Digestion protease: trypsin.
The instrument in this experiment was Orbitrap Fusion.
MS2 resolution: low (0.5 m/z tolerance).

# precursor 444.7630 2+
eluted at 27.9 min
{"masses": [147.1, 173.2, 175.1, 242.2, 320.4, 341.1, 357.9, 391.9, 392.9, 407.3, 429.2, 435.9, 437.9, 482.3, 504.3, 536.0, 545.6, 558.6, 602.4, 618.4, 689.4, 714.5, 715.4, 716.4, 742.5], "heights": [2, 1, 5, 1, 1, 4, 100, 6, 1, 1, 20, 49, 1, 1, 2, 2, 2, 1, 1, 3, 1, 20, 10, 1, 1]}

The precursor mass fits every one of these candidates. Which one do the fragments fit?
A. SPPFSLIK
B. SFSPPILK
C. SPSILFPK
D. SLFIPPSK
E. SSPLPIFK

It is E, SSPLPIFK.

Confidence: very high, 98%
Marked peaks: b(2) (175.1) | y(6) 2+ (357.9) | y(3) (407.3) | precursor-H2O 2+ (435.9) | b(5) (482.3) | y(6) (714.5) | y(6) M+1 (715.4) | b(7) (742.5)